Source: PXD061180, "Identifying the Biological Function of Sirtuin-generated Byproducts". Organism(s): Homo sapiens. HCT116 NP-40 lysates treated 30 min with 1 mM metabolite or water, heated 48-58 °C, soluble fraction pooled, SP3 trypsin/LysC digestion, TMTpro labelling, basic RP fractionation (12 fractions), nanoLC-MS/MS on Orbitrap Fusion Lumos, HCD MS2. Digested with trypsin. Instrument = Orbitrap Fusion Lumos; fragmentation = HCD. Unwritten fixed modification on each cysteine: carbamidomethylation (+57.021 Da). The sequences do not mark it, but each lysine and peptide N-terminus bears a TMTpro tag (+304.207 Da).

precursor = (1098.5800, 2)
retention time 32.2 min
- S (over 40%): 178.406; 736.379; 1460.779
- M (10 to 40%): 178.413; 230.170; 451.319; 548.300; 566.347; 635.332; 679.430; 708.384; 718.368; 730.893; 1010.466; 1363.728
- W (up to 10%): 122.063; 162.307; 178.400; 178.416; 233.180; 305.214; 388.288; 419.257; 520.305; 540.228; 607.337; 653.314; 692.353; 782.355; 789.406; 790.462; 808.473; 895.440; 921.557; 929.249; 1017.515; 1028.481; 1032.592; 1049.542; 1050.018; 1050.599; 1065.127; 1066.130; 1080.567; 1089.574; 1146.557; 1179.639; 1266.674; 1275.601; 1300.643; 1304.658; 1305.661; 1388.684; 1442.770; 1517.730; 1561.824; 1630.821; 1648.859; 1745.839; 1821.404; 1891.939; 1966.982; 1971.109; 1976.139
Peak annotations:
| m/z | ion |
|---|---|
| 305.214 | cleaved tag |
| 419.257 | b1+ |
| 451.319 | y1+ |
| 520.305 | a2+ |
| 540.228 | internal-PPSEE |
| 548.300 | b2+ |
| 566.347 | y2+ |
| 607.337 | a3+ |
| 635.332 | b3+ |
| 653.314 | internal-PPSEEL |
| 679.430 | y3+ |
| 708.384 | a4+ |
| 718.368 | b4-H2O+ |
| 730.893 | y10++ |
| 736.379 | b4+ |
| 790.462 | y4-H2O+ |
| 808.473 | y4+ |
| 921.557 | y5+ |
| 1017.515 | b7+ |
| 1032.592 | y6-H2O+ |
| 1050.599 | y6+ |
| 1089.574 | prec-H2O++ |
| 1146.557 | b8+ |
| 1179.639 | y7+ |
| 1266.674 | y8+ |
| 1275.601 | b9+ |
| 1363.728 | y9+ |
| 1388.684 | b10+ |
| 1442.770 | y10-H2O+ |
| 1460.779 | y10+ |
| 1517.730 | b11+ |
| 1561.824 | y11+ |
| 1630.821 | b12+ |
| 1648.859 | y12+ |
| 1745.839 | b13+ |
First choice: NESTPPSEELELDK, probability 0.99
Elemental formula: C82[13C]14H156N18[15N]4O35; Calculated monoisotopic mass: 2195.1455 Da; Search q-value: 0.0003; Source protein: tRNA methyltransferase 10 homolog C (TRMT10C, Q7L0Y3); Protein positions: 52-65; Protein's organism: Homo sapiens; Observed mass: 2195.145 Da